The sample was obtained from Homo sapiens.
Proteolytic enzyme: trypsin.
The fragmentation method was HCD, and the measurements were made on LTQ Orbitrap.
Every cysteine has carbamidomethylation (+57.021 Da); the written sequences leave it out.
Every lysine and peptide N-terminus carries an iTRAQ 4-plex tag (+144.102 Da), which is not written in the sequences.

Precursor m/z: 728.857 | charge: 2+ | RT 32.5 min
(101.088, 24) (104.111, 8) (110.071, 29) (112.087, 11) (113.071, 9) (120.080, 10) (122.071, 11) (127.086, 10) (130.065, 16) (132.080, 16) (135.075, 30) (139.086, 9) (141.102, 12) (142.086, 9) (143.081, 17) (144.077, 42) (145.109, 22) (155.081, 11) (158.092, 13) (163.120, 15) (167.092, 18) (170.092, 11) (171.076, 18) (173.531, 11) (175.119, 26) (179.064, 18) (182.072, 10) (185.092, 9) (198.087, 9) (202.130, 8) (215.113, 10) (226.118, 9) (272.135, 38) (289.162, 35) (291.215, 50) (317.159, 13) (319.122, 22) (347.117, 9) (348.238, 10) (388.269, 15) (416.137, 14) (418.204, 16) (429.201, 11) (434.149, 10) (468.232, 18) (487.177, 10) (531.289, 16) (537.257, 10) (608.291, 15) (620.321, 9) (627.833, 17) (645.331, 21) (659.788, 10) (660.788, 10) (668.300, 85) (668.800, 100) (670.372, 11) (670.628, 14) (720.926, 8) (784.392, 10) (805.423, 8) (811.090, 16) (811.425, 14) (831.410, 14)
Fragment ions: 110.07 is imm. H, 112.09 is imm. R-17, 145.11 is tag ion, 158.09 is y1-17, 175.12 is y1, 272.14 is y2-17, 289.16 is y2, 418.20 is y3, 468.23 is b3, 531.29 is y4, 537.26 is b4-18, 608.29 is b5-18, 645.33 is y5, 831.41 is y6
Candidate: HGESAWNLENR, very strong
Calculated mass: 1455.6977 Da
Explained intensity: 25%
Bond coverage: 7 of 10
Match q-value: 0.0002
Precursor neutral mass: 1455.699 Da